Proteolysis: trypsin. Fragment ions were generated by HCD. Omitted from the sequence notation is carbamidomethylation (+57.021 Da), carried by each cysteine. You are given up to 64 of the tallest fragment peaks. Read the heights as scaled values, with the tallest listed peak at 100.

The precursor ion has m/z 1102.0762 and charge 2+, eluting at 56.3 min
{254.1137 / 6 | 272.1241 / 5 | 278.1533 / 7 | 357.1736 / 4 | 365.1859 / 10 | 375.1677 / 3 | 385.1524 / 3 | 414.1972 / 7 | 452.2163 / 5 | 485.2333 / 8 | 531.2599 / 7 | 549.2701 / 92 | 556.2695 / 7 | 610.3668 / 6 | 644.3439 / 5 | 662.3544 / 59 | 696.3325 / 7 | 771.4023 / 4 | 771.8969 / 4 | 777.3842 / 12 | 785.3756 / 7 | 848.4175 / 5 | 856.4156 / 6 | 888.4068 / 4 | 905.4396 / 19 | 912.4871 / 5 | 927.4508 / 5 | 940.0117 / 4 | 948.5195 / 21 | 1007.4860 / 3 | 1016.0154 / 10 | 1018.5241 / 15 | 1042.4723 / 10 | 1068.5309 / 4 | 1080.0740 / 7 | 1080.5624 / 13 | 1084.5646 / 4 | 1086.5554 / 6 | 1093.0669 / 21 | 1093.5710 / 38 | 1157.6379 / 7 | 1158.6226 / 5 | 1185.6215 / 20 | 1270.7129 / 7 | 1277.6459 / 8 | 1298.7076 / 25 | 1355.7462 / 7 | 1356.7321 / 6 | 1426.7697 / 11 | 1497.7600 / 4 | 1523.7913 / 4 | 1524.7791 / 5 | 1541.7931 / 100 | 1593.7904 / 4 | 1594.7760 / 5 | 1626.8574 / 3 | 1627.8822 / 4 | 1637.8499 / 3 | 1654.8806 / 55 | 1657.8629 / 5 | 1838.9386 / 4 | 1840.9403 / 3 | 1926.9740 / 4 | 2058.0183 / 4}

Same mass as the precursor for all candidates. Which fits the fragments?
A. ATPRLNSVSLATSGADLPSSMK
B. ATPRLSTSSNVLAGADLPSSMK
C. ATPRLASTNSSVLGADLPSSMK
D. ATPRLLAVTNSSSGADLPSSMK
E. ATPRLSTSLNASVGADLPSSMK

Answer: C (ATPRLASTNSSVLGADLPSSMK).

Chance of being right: 99%
Explained peaks: int. PSS-H2O = 254.1137; int. PSS = 272.1241; y2 = 278.1533; y3 = 365.1859; y4 = 452.2163; y5-H2O = 531.2599; y5 = 549.2701; b6 = 610.3668; y6-H2O = 644.3439; y6 = 662.3544; b16²⁺ = 771.4023; b16²⁺+i = 771.8969; y7 = 777.3842; y8 = 848.4175; y9-NH3 = 888.4068; y9 = 905.4396; b9 = 912.4871; y10 = 1018.5241; b11 = 1086.5554; parent-H2O²⁺ = 1093.0669; parent-H2O²⁺+i = 1093.5710; b12 = 1185.6215; a13 = 1270.7129; b13 = 1298.7076; b15 = 1426.7697; b16-H2O = 1523.7913; b16-NH3 = 1524.7791; b16 = 1541.7931; y16 = 1593.7904; b17-NH3 = 1637.8499; b17 = 1654.8806